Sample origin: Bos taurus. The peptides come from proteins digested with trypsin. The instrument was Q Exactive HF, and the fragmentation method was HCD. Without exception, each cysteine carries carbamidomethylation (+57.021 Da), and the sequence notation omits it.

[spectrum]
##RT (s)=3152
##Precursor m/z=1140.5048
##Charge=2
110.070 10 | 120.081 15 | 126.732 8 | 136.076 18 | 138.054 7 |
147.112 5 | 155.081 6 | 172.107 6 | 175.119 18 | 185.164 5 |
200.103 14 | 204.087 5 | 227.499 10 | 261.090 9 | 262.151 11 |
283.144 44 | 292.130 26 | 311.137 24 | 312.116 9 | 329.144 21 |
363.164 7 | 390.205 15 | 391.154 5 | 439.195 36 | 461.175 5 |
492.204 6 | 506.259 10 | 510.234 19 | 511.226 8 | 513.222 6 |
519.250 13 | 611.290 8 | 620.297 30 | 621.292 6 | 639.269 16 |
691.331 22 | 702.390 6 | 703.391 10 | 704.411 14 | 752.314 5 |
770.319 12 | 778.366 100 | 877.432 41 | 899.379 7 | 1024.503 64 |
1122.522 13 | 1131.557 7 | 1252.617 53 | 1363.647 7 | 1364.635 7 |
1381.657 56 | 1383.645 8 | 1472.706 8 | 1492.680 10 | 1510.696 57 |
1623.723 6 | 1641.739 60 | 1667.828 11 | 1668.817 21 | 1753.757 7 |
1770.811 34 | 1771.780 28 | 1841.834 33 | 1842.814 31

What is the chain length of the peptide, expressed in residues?
Length: 19 residues.

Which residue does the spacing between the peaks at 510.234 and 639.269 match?
The spacing of 129.035 matches glutamate (E), whose residue mass is 129.043.

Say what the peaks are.
immonium F 120.081; immonium Y 136.076; QA-CO internal 172.107; y1 175.119; QA internal 200.103; EM internal 261.090; y2 262.151; a2 283.144; YQ internal 292.130; b2 311.137; QAE internal 329.144; YQA internal 363.164; y3 390.205; b3 439.195; YQAE internal 492.204; b4 510.234; y4 519.250; y5 620.297; b5 639.269; y6 691.331; b6-H2O 752.314; b6 770.319; y7 778.366; y8 877.432; y9 1024.503; y11 1252.617; y12-H2O 1363.647; y12-NH3 1364.635; y12 1381.657; y13-H2O 1492.680; y13 1510.696; y14-H2O 1623.723; y14 1641.739; y15-NH3 1753.757; y16 1841.834

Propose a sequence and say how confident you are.
FYQAEMEELDFVSATEQSR
Assignment confidence: very strong, 99%

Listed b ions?
b2, b3, b4, b5 and b6.